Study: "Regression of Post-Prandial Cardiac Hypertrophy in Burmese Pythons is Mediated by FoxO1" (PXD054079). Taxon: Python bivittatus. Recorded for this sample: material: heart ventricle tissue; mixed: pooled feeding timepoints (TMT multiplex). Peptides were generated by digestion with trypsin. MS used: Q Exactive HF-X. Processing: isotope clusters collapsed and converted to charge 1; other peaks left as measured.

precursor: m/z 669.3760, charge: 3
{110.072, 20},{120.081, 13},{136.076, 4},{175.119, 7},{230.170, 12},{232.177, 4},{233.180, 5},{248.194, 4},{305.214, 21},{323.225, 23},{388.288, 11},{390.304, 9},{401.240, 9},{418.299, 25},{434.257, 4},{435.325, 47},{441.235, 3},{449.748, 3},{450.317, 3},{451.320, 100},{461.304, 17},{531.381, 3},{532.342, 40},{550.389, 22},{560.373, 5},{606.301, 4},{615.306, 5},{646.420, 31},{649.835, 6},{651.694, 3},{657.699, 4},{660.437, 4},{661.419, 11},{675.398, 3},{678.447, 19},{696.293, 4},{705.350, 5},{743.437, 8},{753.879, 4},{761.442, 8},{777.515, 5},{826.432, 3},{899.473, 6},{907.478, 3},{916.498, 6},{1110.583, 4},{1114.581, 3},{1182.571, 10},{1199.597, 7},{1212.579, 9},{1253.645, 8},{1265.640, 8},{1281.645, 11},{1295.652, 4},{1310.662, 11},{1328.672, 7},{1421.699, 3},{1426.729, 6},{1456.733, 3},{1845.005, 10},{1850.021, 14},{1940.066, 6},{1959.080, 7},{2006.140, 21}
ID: [TMTpro]-INPNSLFDVQVK[TMTpro] plus an aluminium ion in place of three protons (+23.958 Da), site not determined
Match confidence: 0.90
Precursor neutral mass: 2005.106 Da
Matched peaks:
451.32: y_1
550.39: y_2
678.45: y_3
777.52: y_4
916.50: y_5
418.30: b_1
532.34: b_2
743.44: b_4
1328.67: b_9
1456.73: b_10
660.44: y_3-H2O
661.42: y_3-NH3
899.47: y_5-NH3
449.75: y_5-H2O++
1212.58: b_8-NH3
1310.66: b_9-H2O
390.30: a_1
120.08: Imm-F
305.21: intact tag